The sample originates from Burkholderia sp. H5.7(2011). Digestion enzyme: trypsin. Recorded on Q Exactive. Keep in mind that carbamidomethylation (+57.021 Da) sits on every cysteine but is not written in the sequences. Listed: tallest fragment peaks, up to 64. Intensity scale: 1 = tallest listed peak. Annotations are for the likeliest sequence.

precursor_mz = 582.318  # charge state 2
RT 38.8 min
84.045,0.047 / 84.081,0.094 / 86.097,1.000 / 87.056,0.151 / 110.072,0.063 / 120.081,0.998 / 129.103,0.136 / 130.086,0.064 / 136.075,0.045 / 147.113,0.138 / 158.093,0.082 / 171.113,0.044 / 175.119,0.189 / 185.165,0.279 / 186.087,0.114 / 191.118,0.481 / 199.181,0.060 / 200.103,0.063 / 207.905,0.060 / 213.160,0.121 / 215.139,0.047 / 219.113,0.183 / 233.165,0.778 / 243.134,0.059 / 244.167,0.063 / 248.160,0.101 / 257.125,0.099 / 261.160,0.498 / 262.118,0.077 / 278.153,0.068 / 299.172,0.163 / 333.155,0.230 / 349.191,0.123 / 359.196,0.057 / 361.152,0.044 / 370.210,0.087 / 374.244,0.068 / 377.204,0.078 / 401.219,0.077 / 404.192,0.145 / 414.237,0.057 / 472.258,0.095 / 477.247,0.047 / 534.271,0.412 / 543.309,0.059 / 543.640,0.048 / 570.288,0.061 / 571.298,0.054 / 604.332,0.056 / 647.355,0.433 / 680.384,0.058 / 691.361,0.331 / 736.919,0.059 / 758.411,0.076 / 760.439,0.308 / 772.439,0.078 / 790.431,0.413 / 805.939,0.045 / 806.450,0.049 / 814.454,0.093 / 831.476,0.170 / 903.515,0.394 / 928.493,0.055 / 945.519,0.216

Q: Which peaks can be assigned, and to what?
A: y1 +K 147.113, y2 +M 278.153, y3 +A 349.191, y4 +Q 477.247, y5 +G 534.271, y6 +I 647.355, y7 +L 760.439, y8 +A 831.476, y9 +N 945.519, b2 +AF 219.113, b3 +N 333.155, b4 +A 404.192, y1-H2O 129.103, y1-NH3 130.086, y8-NH3 814.454, y9-NH3 928.493, a2 191.118, NA-CO internal 158.093, IG internal 171.113, NA internal 186.087, QA internal 200.103, GQA internal 257.125, FN internal 262.118, NAL internal 299.172, IGQA internal 370.210, imm(Q-NH3) 84.045, imm(K-NH3) 84.081, imm(L/I) 86.097, imm(N) 87.056, imm(F) 120.081

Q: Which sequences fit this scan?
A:
#1 AFNALIGQAMK	almost certain
Likely also present: FLIVSNIETK (2+), giving y2 248.160, b2 261.160, b3 374.244, y3 377.204, y5 604.332, y6 691.361, y7 790.431, y8 903.515